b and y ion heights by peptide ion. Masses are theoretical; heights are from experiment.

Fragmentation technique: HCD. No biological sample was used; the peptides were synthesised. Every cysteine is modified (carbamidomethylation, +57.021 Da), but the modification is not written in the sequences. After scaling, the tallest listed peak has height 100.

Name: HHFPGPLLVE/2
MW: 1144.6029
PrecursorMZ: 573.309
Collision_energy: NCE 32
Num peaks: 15
148.060 43 y1
247.129 54 y2
275.125 26 b2
288.638 6 b5(2+)
337.164 50 b6(2+)
393.706 96 b7(2+)
422.194 32 b3
450.248 54 b8(2+)
499.782 10 b9(2+)
576.268 66 b5
724.424 6 y7
786.405 100 b7
871.492 26 y8
899.489 82 b8
998.557 5 b9

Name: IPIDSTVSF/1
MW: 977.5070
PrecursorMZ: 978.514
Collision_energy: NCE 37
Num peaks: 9
166.086 4 y1
211.144 100 b2
253.118 10 y2
324.228 9 b3
439.255 34 b4
453.234 1 y4
526.287 9 b5
627.335 2 b6
726.403 1 b7

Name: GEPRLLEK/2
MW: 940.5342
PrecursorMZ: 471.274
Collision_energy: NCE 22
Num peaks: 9
147.113 16 y1
187.071 12 b2
276.155 6 y2
378.242 100 y6(2+)
398.222 3 b7(2+)
553.309 1 b5
666.393 13 b6
755.477 23 y6
795.436 33 b7

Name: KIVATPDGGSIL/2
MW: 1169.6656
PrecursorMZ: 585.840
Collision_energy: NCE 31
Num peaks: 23
132.102 33 y1
242.186 4 b2
245.186 21 y2
332.218 1 y3
341.255 17 b3
363.213 1 b7(2+)
391.724 3 b8(2+)
412.292 15 b4
420.235 4 b9(2+)
463.751 6 b10(2+)
513.340 46 b5
520.293 1 b11(2+)
561.288 1 y6
610.392 1 b6
658.341 45 y7
725.419 10 b7
759.388 7 y8
782.441 4 b8
830.425 1 y9
839.462 18 b9
926.494 100 b10
929.494 1 y10
1039.578 22 b11

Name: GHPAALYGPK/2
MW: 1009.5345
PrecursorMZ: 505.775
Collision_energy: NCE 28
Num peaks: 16
147.113 2 y1
195.088 94 b2
244.166 1 y2
292.140 1 b3
301.187 3 y3
363.178 1 b4
408.734 11 y8(2+)
434.215 1 b5
464.250 2 y4
477.264 1 y9(2+)
547.299 1 b6
577.334 1 y5
648.372 2 y6
719.409 3 y7
767.383 1 b8
816.461 100 y8

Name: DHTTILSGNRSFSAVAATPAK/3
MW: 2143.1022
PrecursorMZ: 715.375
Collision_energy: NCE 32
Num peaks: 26
147.113 19 y1
218.150 11 y2
253.093 100 b2
315.203 68 y3
354.141 20 b3
416.250 10 y4
455.188 7 b4
487.287 2 y5
558.325 5 y6
568.273 6 b5
660.357 2 y13(2+)
681.357 4 b6
688.868 3 y14(2+)
708.847 2 b13(2+)
732.384 12 y15(2+)
744.365 10 b14(2+)
788.926 19 y16(2+)
793.900 8 b15(2+)
815.462 3 y9
829.418 9 b16(2+)
845.468 11 y17(2+)
864.937 4 b17(2+)
895.992 22 y18(2+)
946.515 38 y19(2+)
1049.563 3 y11
1376.728 3 y14

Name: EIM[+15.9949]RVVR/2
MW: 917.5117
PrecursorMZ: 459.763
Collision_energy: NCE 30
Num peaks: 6
175.119 100 y1
243.134 7 b2
274.187 52 y2
373.256 21 y3
395.242 31 y6(2+)
744.407 19 b6

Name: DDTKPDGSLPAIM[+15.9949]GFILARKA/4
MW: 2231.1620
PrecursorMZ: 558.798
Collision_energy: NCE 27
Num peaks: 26
218.150 1 y2
231.061 3 b2
279.690 1 y5(2+)
332.109 1 b3
374.251 1 y3
408.672 2 b8(2+)
435.257 48 y12(3+)
445.288 2 y4
472.951 2 y13(3+)
511.794 2 y9(2+)
558.372 20 y5
559.312 30 y16(3+)
568.336 5 y10(2+)
591.662 1 y17(3+)
603.855 7 y11(2+)
652.381 100 y12(2+)
668.043 2 y19(3+)
671.456 3 y6
706.386 1 y20(3+)
708.923 2 y13(2+)
729.305 2 b7
816.337 18 b8
875.546 2 y8
886.990 2 y17(2+)
929.421 5 b9
1022.582 1 y9

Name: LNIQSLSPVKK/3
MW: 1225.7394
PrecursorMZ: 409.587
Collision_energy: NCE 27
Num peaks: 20
147.113 15 y1
228.134 90 b2
236.168 32 y4(2+)
275.208 29 y2
279.684 21 y5(2+)
336.226 2 y6(2+)
341.218 14 b3
374.276 10 y3
379.742 14 y7(2+)
443.771 24 y8(2+)
469.277 8 b4
471.329 100 y4
500.314 44 y9(2+)
556.309 20 b5
557.335 54 y10(2+)
558.361 88 y5
669.393 1 b6
671.445 18 y6
758.477 85 y7
886.536 35 y8

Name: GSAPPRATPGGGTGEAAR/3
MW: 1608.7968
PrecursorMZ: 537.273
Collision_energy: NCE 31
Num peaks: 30
145.061 4 b2
175.119 4 y1
216.098 2 b3
246.156 2 y2
302.656 2 y6(2+)
313.151 1 b4
317.193 6 y3
369.698 2 b8(2+)
436.715 22 y10(2+)
446.236 5 y4
446.735 4 b10(2+)
475.246 1 b11(2+)
487.239 1 y11(2+)
503.257 23 y5
503.757 1 b12(2+)
600.808 2 y13(2+)
604.305 6 y6
637.342 1 b7
649.334 37 y14(2+)
661.326 5 y7
697.860 100 y15(2+)
718.348 9 y8
718.350 9 b17(2+)
733.379 19 y16(2+)
738.389 17 b8
775.369 17 y9
872.422 10 y10
892.464 4 b10
949.485 2 b11
1006.506 3 b12

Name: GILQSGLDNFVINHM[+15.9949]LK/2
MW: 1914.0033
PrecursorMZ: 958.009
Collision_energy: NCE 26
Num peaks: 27
147.113 6 y1
171.113 15 b2
260.197 5 y2
284.197 28 b3
407.232 18 y3
412.255 7 b4
499.287 15 b5
544.291 25 y4
658.334 48 y5
669.393 5 b7
708.869 6 y12(2+)
752.385 34 y13(2+)
771.418 43 y6
784.420 26 b8
816.414 53 y14(2+)
870.487 25 y7
872.956 100 y15(2+)
1017.555 16 y8
1045.531 7 b10
1131.598 46 y9
1144.600 18 b11
1246.625 48 y10
1257.684 17 b12
1359.709 20 y11
1416.730 44 y12
1503.762 51 y13
1631.821 5 y14

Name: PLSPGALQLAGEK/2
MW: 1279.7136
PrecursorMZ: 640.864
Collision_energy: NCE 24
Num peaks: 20
147.113 7 y1
211.144 62 b2
298.176 100 b3
333.177 5 y3
395.229 1 b4
404.214 4 y4
492.280 36 y10(2+)
517.298 4 y5
523.287 3 b6
535.796 72 y11(2+)
592.338 2 y12(2+)
636.372 3 b7
645.357 6 y6
758.441 9 y7
829.478 3 y8
886.499 7 y9
948.551 2 b10
983.552 92 y10
1070.584 69 y11
1183.668 6 y12